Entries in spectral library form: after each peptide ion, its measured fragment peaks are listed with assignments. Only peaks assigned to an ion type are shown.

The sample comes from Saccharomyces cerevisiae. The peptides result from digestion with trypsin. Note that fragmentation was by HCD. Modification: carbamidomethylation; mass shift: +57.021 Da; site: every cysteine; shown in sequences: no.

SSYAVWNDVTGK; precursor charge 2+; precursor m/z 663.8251
129.103 14 [y1-H2O],
130.087 6 [y1-NH3],
136.077 100 [imm. Y],
143.119 19 [int(AV-CO)],
147.077 10 [a2],
147.114 12 [y1],
159.093 10 [imm. W],
171.114 22 [int(AV)],
173.130 5 [int(VT-CO)],
175.073 9 [b2],
201.125 5 [int(VT)],
204.136 12 [y2],
207.115 12 [int(YA-CO)],
223.109 9 [int(SY-CO)],
235.110 24 [int(YA)],
251.105 5 [int(SY)],
258.147 4 [int(VTG)],
305.185 30 [y3],
320.127 57 [b3-H2O],
322.142 7 [int(SYA)],
329.150 5 [int(NDV)],
338.138 37 [b3],
381.180 7 [a4],
391.165 11 [b4-H2O],
404.254 12 [y4],
409.176 40 [b4],
416.160 12 [int(WND)],
480.250 5 [a5],
490.234 6 [b5-H2O],
508.245 8 [b5],
515.230 8 [int(VWND)],
519.282 11 [y5],
633.326 26 [y6],
819.407 89 [y7],
918.475 45 [y8],
989.513 37 [y9],
1152.575 7 [y10]
Certainty: 99%